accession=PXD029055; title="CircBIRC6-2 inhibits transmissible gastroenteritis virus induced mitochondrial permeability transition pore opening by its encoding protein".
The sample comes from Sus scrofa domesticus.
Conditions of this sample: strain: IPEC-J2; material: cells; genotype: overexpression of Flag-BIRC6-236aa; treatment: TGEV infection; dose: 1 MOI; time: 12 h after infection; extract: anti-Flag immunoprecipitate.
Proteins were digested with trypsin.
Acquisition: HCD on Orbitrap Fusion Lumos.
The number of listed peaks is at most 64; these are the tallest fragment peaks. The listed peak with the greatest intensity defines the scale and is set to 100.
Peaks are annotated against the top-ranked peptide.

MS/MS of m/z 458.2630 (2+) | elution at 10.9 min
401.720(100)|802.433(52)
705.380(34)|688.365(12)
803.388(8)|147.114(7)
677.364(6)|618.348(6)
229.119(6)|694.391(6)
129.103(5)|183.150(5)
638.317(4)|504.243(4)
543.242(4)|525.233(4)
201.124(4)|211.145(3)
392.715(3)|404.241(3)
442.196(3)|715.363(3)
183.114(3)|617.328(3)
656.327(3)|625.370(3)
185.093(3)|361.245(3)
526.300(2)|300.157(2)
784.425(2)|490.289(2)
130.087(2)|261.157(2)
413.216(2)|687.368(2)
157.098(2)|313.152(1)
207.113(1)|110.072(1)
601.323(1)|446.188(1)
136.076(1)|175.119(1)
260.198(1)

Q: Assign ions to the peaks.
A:
* 147.114 = y1
* 260.198 = y2
* 361.245 = y3
* 490.289 = y4
* 618.348 = y5
* 705.380 = y6
* 802.433 = y7
* 401.720 = y7^2+
* 211.145 = b2
* 656.327 = b6
* 129.103 = y1-H2O
* 130.087 = y1-NH3
* 601.323 = y5-NH3
* 687.368 = y6-H2O
* 784.425 = y7-H2O
* 392.715 = y7-H2O^2+
* 638.317 = b6-H2O
* 183.150 = a2
* 157.098 = internal PS-CO
* 185.093 = internal PS
* 313.152 = internal PSQ
* 442.196 = internal PSQE
* 446.188 = internal SQET
* 543.242 = internal PSQET

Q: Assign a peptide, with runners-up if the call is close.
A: IPSQETIK
Match probability: 0.99
Other contenders: none close

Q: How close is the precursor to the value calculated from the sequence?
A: The error is +4.5 ppm relative to the theoretical m/z of 458.2609.

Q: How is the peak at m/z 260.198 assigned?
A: The annotation at m/z 260.198 is y2, which stands for the last 2 residues (IK), charge 1+.